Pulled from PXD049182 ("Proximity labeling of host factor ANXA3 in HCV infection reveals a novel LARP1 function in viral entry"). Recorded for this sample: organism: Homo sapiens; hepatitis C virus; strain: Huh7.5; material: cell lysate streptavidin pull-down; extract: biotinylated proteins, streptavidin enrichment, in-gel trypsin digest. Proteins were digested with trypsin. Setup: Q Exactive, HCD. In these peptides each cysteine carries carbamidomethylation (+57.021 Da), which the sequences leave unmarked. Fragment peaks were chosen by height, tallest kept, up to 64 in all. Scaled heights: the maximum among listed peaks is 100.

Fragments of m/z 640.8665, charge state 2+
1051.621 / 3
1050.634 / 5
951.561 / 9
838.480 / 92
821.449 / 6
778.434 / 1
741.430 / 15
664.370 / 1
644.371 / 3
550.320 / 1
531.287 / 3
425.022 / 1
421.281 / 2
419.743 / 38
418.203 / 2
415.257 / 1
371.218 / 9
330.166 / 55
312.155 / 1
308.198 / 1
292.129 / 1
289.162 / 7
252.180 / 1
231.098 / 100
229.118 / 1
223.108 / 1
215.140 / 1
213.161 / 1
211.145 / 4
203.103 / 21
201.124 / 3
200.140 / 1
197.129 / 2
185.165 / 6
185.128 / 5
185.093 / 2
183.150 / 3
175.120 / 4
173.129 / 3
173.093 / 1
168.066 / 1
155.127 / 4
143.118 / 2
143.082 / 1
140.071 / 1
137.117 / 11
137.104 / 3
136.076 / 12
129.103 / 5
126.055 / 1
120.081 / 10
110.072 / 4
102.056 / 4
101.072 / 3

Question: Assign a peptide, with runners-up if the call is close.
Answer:
#1 TEVIPPLIENR (99%)

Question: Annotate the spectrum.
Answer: y1 at 175.120, y2 at 289.162, y3 at 418.203, y4 at 531.287, y5 at 644.371, y6 at 741.430, y6 2+ at 371.218, y7 at 838.480, y7 2+ at 419.743, y8 at 951.561, y9 at 1050.634, b2 at 231.098, b3 at 330.166, y7-NH3 at 821.449, b3-H2O at 312.155, a2 at 203.103, int IP-CO at 183.150, int VI-CO at 185.165, int EV-CO at 201.124, int IP at 211.145, int VI at 213.161, int EV at 229.118, int IPP at 308.198, int IPPL at 421.281, int PPLIE at 550.320, int PPLIEN at 664.370, imm. E at 102.056

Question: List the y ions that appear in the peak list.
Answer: y1, y2, y3, y4, y5, y6, y7, y8 and y9.

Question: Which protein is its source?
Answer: Apolipoprotein B-100 (APOB, P04114, Homo sapiens), residues 950 to 960.

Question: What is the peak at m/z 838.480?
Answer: For m/z 838.480, the assignment is y7: the last 7 residues (PPLIENR), charge 1+.